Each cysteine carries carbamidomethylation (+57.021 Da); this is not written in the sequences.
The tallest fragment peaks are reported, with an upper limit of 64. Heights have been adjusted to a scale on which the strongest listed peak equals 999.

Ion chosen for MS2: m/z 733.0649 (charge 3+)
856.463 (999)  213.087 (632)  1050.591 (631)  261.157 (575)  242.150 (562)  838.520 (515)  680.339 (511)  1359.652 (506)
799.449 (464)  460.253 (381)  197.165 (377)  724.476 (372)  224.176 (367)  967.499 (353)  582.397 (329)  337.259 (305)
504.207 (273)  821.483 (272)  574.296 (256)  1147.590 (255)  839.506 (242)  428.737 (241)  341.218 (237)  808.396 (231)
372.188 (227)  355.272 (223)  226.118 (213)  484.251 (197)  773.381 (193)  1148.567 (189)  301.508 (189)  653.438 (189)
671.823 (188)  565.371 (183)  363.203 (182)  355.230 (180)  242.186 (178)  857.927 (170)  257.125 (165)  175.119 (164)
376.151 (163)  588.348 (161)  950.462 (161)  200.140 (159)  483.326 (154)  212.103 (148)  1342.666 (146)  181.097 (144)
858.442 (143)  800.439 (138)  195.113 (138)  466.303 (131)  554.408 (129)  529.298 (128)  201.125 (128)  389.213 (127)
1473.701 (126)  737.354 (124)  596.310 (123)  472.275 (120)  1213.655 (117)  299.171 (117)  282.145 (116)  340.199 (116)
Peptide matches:
1) KLIQVAANPDYQGPNKAQNK (almost certain)
Modified residues: none
Chemical formula: C96H157N29O30
Theoretical neutral mass: 2196.1651 Da
Mass error: +3.5 ppm
Explained intensity: 79%
Bonds covered: 15 of 19
Stretches of unproven order: K1-L2, P9-D10, P14-N15, N19-K20
Labelled peaks: 261.157 y2+; 389.213 y3+; 195.113 y3++; 460.253 y4+; 588.348 y5+; 799.449 y7+; 856.463 y8+; 428.737 y8++; 1147.590 y10+; 574.296 y10++; 1359.652 y12+; 680.339 y12++; 1473.701 y13+; 737.354 y13++; 808.396 y15++; 857.927 y16++; 242.186 b2+; 355.272 b3+; 483.326 b4+; 582.397 b5+; 653.438 b6+; 724.476 b7+; 838.520 b8+; 1050.591 b10+; 1213.655 b11+; 372.188 y3-NH3+; 967.499 y9-NH3+; 484.251 y9-NH3++; 671.823 y12-NH3++; 224.176 b2-H2O+; 337.259 b3-H2O+; 466.303 b4-NH3+; 565.371 b5-NH3+; 821.483 b8-NH3+; 200.140 int KA; 212.103 int NP; 213.087 int PD; 242.150 int IQ; 257.125 int AAN; 299.171 int QVA; 340.199 int PNK; 341.218 int IQV; 376.151 int PDY; 504.207 int PDYQ

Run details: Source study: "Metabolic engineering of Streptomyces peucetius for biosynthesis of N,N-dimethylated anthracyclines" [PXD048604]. Sample species: Streptomyces peucetius subsp. caesius. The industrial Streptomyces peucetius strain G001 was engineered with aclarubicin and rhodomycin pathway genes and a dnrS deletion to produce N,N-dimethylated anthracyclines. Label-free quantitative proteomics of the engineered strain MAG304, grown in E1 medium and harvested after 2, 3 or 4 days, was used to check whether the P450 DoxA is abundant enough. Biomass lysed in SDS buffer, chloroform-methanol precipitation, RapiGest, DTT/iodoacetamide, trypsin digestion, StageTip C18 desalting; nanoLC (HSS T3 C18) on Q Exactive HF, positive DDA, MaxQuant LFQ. The peptides result from digestion with trypsin. Instrument: Q Exactive HF; fragmentation: HCD.